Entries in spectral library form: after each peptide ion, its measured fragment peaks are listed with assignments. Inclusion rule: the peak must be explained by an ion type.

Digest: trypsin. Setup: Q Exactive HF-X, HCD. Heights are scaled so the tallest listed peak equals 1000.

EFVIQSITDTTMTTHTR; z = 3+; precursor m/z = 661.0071
101.073,158 "imm. Q"
110.073,109 "imm. H"
120.082,291 "imm. F"
173.131,359 "SI-CO internal"
175.122,153 "y1"
185.167,318 "VI-CO internal"
198.090,100 "QS-H2O internal"
201.126,331 "SI internal"
213.162,134 "VI internal"
215.142,105 "IT internal"
216.101,187 "QS internal"
242.153,387 "IQ internal"
249.127,1000 "a2"
259.111,222 "b2-H2O"
276.170,139 "y2"
277.122,978 "b2"
311.176,229 "IQS-H2O internal"
329.187,231 "IQS internal"
341.222,96 "VIQ internal"
358.181,438 "b3-H2O"
376.191,401 "b3"
413.233,183 "y3"
471.268,107 "b4-H2O"
514.281,233 "y4"
532.256,108 "y9(2+)"
573.771,100 "y10-H2O(2+)"
582.776,315 "y10(2+)"
615.328,380 "y5"
639.318,123 "y11(2+)"
682.835,367 "y12(2+)"
729.349,189 "y6-NH3"
737.861,321 "y13-H2O(2+)"
738.358,529 "y13-NH3(2+)"
746.371,318 "y6"
803.416,114 "y14(2+)"
803.911,126 "y14(2+) 13C"
847.423,360 "y7"
948.469,332 "y8"
1063.495,319 "y9"
1164.546,691 "y10"
1277.621,109 "y11"
1364.667,240 "y12"
Posterior probability: 0.90

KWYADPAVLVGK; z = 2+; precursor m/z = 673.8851
129.104,1000 "y1-H2O"
136.077,121 "imm. Y"
147.115,261 "y1"
159.094,496 "imm. W"
186.125,148 "y2-H2O"
204.137,936 "y2"
298.160,222 "b2-NH3"
303.207,175 "y3"
416.291,170 "y4"
664.318,164 "b5"
683.454,418 "y7"
869.525,150 "y9"
931.484,157 "b8"
1032.585,333 "y10"
1044.566,127 "b9"
1218.661,176 "y11"
Posterior probability: 0.99

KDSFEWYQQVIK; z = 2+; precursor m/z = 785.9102
102.057,262 "imm. E"
120.082,280 "imm. F"
129.104,1000 "y1-H2O"
130.088,315 "y1-NH3"
136.077,271 "imm. Y"
147.115,578 "y1"
226.121,225 "b2-H2O"
244.133,282 "b2"
260.200,380 "y2"
606.781,190 "b9(2+)"
607.276,210 "b5"
777.397,261 "precursor-NH3(2+)"
778.462,283 "y6"
793.366,192 "b6"
964.540,320 "y7"
1093.583,223 "y8"
1212.547,198 "b9"
1309.662,249 "y10-H2O"
1311.615,225 "b10"
1327.683,184 "y10"
1442.711,180 "y11"
Posterior probability: 0.99

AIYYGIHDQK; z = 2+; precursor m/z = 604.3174
110.073,73 "imm. H"
129.104,121 "y1-H2O"
130.088,60 "y1-NH3"
136.077,827 "imm. Y"
147.115,109 "y1"
157.136,1000 "a2"
185.131,411 "b2"
253.096,69 "HD internal"
257.164,82 "y2-H2O"
258.147,150 "y2-NH3"
275.175,144 "y2"
299.143,221 "YY-CO internal"
327.138,58 "YY internal"
348.196,174 "b3"
384.161,55 "YYG internal"
390.204,97 "y3"
423.204,69 "GIHD internal"
430.721,83 "y7(2+)"
471.242,31 "YGIH internal"
509.252,37 "y4-H2O"
512.255,260 "y8(2+)"
527.264,271 "y4"
568.282,38 "b5"
568.800,41 "y9(2+)"
640.349,55 "y5"
680.348,28 "y6-NH3"
697.372,504 "y6"
842.430,29 "y7-H2O"
860.438,477 "y7"
933.455,63 "b8"
1005.501,40 "y8-H2O"
1023.501,557 "y8"
Posterior probability: 0.99

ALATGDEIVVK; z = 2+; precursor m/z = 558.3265
129.104,236 "y1-H2O"
147.115,138 "y1"
157.136,1000 "a2"
185.131,663 "b2"
246.184,87 "y2"
256.169,131 "b3"
345.250,67 "y3"
457.256,111 "y9-H2O(2+)"
759.434,295 "y7"
860.482,324 "y8"
913.512,87 "y9-H2O"
931.521,527 "y9"
Posterior probability: 0.99